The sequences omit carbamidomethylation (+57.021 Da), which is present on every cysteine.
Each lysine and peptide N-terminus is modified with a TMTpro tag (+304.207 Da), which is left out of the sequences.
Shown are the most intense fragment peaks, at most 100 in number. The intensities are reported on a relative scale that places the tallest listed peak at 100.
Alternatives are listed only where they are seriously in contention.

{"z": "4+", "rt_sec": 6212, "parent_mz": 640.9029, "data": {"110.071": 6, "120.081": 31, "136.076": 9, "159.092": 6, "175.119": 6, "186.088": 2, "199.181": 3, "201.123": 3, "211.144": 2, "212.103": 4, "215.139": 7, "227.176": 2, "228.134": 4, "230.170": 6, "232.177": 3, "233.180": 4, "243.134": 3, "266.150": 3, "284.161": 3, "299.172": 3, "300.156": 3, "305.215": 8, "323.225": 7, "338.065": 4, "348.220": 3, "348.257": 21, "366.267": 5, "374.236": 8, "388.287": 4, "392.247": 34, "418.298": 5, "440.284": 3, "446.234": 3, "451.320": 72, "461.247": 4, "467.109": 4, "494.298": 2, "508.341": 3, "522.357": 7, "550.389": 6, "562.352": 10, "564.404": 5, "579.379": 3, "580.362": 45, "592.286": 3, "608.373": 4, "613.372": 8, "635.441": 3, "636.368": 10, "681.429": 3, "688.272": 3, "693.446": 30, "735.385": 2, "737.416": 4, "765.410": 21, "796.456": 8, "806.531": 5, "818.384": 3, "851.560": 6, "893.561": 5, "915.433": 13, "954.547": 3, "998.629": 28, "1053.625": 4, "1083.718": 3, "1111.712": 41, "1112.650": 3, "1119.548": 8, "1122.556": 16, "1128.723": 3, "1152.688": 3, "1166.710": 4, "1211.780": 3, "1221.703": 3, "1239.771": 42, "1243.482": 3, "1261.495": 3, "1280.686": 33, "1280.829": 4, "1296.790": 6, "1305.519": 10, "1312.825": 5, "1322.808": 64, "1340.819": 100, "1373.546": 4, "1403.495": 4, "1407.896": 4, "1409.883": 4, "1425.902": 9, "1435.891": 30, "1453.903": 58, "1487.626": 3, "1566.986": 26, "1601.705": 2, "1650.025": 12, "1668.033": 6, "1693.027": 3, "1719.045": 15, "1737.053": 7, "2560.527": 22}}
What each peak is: {"120.08": "imm. F", "199.18": "int. IL-CO", "201.12": "int. SL", "215.14": "int. TI", "227.18": "int. IL", "243.13": "int. IE", "305.22": "whole tag", "451.32": "y1", "562.35": "y2-H2O", "580.36": "y2", "693.45": "y3", "806.53": "y4", "851.56": "b2", "893.56": "y5", "998.63": "b3", "1083.72": "a4", "1111.71": "b4", "1211.78": "a5", "1239.77": "b5", "1312.83": "a6", "1322.81": "b6-H2O", "1340.82": "b6", "1425.90": "a7", "1435.89": "b7-H2O", "1453.90": "b7", "1566.99": "b8", "1650.03": "b9-H2O", "1668.03": "b9", "1737.05": "b10-H2O"}
Peptide: KNFIQTILTSLIEK
Match confidence: confident, 99%
Modifications: only the fixed ones
Elemental formula: C100[13C]21H205N21[15N]6O31
Monoisotopic mass: 2559.5821 Da
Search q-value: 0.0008
Measured neutral mass: 2559.582 Da
Residues whose order the peaks leave open: K1-N2

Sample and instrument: Sample species: Rattus norvegicus. Conditions of this sample: material: hippocampus; time: aged (70 weeks old at start); tmt mix: ethanol gavage and water gavage rats; fraction: 15. Digestion enzyme: trypsin. Acquisition was done on Q Exactive HF.